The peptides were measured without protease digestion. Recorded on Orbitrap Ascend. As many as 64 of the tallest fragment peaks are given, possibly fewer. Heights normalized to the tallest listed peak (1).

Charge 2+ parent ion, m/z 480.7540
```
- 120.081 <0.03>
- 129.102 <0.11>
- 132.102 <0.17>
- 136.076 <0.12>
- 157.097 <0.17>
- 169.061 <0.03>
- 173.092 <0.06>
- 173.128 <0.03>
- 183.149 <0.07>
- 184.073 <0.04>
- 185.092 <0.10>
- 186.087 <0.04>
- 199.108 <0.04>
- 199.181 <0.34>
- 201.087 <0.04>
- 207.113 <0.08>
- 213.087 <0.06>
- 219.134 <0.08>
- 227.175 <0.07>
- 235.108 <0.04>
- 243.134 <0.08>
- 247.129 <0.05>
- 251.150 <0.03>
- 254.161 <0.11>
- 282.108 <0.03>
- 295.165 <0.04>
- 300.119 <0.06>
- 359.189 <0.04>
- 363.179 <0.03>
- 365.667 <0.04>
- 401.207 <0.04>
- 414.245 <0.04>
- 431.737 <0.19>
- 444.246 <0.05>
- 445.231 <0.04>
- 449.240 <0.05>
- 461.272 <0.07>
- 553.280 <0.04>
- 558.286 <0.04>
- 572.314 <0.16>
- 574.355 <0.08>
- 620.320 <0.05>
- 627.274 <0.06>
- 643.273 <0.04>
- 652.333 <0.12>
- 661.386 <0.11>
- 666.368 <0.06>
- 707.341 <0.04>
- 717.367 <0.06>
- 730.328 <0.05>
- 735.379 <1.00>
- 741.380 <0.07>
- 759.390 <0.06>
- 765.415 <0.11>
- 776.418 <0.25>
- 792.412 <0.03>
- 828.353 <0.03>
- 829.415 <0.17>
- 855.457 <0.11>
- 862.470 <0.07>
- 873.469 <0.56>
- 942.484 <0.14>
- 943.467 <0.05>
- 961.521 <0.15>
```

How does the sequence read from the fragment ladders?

The uncharged mass of the precursor at m/z 480.7540 (2+) is 959.493 Da.

Reading the y ions from the C-terminus, with water plus a proton (19.018) as the start:
y1 132.102: +113.084 = L/I
y2 219.134: +87.032 = S
y4 461.272: +242.138 = a gap that may be E + L/I, or K + N (this step gives no order)
y5 574.355: +113.083 = L/I
y6 661.386: +87.031 = S
y7 776.418: +115.032 = D
y8 873.469: +97.051 = P
Spacing between the final y ion and MH+: 87.03 = S

Stepping through the b ions from the N-terminus, beginning from a proton (1.007):
b2 185.092: +184.085 = a gap that may be P + S (this step gives no order)
b3 300.119: +115.027 = D

Result: SPDSL(242.138 Da)SL, incomplete where a mass is shown. Leu and Ile weigh the same, so both are written L.

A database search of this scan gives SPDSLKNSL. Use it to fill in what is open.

KN accounts for the 242.138 gap (calc. 242.138).
The whole peptide comes to 959.492 Da, against 959.493 measured.

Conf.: very high
Peak annotations: y1 132.102 | a2 157.097 | b2 185.092 | y2 219.134 | b3-H2O 282.108 | b3 300.119 | b7-NH3^2 363.179 | y4-NH3 444.246 | y4 461.272 | y5 574.355 | y6 661.386 | y7-NH3 759.390 | y7 776.418 | y8-H2O 855.457 | y8 873.469